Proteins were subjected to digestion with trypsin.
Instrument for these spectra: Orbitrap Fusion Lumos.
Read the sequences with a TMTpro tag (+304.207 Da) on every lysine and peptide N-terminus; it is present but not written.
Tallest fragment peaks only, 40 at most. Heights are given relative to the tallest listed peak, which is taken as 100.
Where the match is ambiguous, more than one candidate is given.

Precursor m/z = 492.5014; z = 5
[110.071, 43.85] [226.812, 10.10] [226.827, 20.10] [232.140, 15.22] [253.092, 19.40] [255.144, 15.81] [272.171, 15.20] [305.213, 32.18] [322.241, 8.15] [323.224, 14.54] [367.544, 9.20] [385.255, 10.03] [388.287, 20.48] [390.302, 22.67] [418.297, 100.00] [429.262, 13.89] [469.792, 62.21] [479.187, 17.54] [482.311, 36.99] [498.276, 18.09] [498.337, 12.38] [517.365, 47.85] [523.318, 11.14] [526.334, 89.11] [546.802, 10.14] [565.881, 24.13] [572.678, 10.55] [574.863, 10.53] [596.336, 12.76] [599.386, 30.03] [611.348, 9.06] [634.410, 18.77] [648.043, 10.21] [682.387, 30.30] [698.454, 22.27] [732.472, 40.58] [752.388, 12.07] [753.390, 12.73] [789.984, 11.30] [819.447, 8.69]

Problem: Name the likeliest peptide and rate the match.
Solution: LVPEHDPVHKVTIIPR (almost certain)

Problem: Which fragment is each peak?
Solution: 110.071 Imm-H, 253.092 internal HD, 255.144 y2-NH3, 272.171 y2, 305.213 whole tag, 385.255 y3, 390.302 a1, 418.297 b1, 479.187 internal PEHD, 498.276 b6^2, 498.337 y4, 517.365 b2, 546.802 b7^2, 565.881 y7^2, 572.678 y12^3, 596.336 b8^2, 599.386 y5, 634.410 y8^2, 648.043 y14^3, 698.454 y6, 732.472 y10^2, 789.984 y11^2

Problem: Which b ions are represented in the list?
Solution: b1, b2, b6, b7 and b8.

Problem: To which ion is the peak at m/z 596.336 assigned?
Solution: m/z 596.336 is labelled b8^2, which refers to the first 8 residues (LVPEHDPV), charge 2+.

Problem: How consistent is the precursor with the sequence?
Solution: Compared with the calculated m/z (492.5016), the error amounts to -0.4 ppm.

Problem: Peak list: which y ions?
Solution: y2, y3, y4, y5, y6, y7, y8, y10, y11, y12 and y14.